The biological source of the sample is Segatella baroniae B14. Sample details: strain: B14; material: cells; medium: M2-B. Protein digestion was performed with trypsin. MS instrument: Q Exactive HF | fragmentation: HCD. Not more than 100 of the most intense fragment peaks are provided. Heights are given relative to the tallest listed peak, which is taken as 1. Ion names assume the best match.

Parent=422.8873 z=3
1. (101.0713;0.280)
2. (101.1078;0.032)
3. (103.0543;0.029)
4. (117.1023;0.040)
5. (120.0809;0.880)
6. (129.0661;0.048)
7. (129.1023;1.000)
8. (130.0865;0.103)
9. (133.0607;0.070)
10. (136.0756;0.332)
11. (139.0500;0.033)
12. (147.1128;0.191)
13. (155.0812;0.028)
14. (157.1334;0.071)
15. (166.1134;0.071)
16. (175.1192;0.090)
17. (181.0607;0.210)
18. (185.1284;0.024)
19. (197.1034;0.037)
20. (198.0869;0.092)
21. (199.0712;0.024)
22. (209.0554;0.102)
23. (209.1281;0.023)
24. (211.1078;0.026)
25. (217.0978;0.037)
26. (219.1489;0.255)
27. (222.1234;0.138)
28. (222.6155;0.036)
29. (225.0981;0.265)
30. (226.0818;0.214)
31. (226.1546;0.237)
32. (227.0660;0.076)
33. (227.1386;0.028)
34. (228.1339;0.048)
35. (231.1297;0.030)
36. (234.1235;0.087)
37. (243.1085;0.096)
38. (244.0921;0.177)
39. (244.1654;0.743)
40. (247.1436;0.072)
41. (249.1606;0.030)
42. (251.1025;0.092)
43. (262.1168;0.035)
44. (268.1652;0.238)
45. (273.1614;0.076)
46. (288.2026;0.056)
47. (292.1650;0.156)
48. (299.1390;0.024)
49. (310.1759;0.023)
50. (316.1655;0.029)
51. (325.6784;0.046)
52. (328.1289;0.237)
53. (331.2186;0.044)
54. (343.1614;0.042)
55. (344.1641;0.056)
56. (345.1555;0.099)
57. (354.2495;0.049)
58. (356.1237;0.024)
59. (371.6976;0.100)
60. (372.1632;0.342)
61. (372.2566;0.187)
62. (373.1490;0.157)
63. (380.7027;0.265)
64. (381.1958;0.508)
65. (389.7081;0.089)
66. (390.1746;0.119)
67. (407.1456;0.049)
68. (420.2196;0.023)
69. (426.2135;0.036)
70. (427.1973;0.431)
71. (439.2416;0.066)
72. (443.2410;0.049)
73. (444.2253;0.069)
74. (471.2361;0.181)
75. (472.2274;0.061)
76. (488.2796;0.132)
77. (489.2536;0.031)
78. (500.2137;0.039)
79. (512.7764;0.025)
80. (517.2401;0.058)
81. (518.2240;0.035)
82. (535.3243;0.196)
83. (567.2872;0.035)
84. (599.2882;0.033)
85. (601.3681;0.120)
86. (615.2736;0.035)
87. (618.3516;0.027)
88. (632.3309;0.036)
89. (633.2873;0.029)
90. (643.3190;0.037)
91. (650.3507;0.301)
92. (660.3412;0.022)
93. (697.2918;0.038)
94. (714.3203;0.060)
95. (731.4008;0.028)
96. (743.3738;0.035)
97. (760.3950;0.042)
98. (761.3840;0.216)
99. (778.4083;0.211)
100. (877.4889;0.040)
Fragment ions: 147.1128 = y1 +K; 244.1654 = y2 +P; 372.2566 = y3 +K; 535.3243 = y4 +Y; 268.1652 = y4 2+; 650.3507 = y5 +D; 325.6784 = y5 2+; 778.4083 = y6 +Q; 389.7081 = y6 2+; 439.2416 = y7 2+ +V; 512.7764 = y8 2+ +F; 243.1085 = b2 +QN; 390.1746 = b3 +F; 129.1023 = y1-H2O; 130.0865 = y1-NH3; 226.1546 = y2-H2O; 227.1386 = y2-NH3; 354.2495 = y3-H2O; 760.3950 = y6-H2O; 761.3840 = y6-NH3; 380.7027 = y6-H2O 2+; 381.1958 = y6-NH3 2+; 225.0981 = b2-H2O; 226.0818 = b2-NH3; 372.1632 = b3-H2O; 373.1490 = b3-NH3; 471.2361 = b4-H2O; 599.2882 = b5-H2O; 714.3203 = b6-H2O; 101.0713 = a1; 219.1489 = int FV-CO; 228.1339 = int VQ; 234.1235 = int NF-CO; 244.0921 = int QD; 247.1436 = int FV; 262.1168 = int NF; 292.1650 = int YK; 343.1614 = int VQD; 101.1078 = immonium K; 120.0809 = immonium F; 136.0756 = immonium Y
Match: QNFVQDYKPK (99%)
PTMs: none
Molecular formula: C58H87N15O17
Precursor error: -0.3 ppm
Share of listed intensity explained: 70%
Bonds covered: 8 of 9
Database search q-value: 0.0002
Protein's organism: Segatella baroniae
Precursor neutral mass: 1265.640 Da